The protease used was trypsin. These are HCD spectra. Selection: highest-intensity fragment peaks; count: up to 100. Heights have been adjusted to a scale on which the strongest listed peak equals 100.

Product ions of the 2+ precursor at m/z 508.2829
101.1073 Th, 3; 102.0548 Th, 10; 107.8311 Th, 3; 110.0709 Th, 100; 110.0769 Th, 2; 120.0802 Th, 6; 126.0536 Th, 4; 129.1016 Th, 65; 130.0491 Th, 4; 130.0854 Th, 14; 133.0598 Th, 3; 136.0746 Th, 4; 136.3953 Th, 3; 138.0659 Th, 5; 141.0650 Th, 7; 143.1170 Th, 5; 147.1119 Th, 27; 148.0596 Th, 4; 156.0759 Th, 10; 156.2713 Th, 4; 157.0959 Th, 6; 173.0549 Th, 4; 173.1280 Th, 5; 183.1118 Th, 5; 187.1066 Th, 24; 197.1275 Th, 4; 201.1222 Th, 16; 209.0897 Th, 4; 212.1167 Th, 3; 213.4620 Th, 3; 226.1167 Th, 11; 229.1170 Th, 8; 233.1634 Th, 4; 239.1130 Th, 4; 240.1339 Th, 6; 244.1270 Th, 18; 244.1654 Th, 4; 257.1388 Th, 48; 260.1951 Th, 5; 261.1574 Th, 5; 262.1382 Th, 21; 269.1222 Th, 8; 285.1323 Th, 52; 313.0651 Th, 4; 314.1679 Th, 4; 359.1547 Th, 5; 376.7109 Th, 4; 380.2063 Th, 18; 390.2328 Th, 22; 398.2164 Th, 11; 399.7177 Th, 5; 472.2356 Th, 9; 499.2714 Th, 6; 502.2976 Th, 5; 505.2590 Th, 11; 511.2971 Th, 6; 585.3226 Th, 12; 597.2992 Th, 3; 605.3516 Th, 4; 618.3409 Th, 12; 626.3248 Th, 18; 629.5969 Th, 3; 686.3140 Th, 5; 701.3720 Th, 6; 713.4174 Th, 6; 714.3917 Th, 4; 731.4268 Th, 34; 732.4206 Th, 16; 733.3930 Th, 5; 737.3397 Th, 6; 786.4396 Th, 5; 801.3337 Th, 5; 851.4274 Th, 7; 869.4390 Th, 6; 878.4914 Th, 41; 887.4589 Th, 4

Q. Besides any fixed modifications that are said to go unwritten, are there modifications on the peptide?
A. No, none.

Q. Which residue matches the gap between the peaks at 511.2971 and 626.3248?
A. It works out to 115.0277, which fits aspartate (D) (residue mass 115.0269).

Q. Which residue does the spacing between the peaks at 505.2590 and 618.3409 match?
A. The residue matching the gap of 113.0819 is leucine or isoleucine (L/I), residue mass 113.0841.

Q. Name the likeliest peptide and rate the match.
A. HFLLDKDK, high

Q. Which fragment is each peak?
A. {"101.1073": "immonium K", "110.0709": "immonium H", "120.0802": "immonium F", "129.1016": "y1-H2O", "130.0854": "y1-NH3", "147.1119": "y1", "201.1222": "LD-CO internal", "229.1170": "LD internal", "233.1634": "FL-CO internal", "244.1270": "y2-H2O", "257.1388": "a2", "261.1574": "FL internal", "262.1382": "y2", "285.1323": "b2", "359.1547": "DKD internal", "380.2063": "b3-H2O", "390.2328": "y3", "398.2164": "b3", "472.2356": "LDKD internal", "499.2714": "precursor-H2O++", "505.2590": "y4", "511.2971": "b4", "618.3409": "y5", "626.3248": "b5", "713.4174": "y6-H2O", "714.3917": "y6-NH3", "731.4268": "y6", "851.4274": "b7-H2O", "869.4390": "b7", "878.4914": "y7"}

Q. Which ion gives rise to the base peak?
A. Identity of m/z 110.0709: immonium H - the immonium ion of histidine.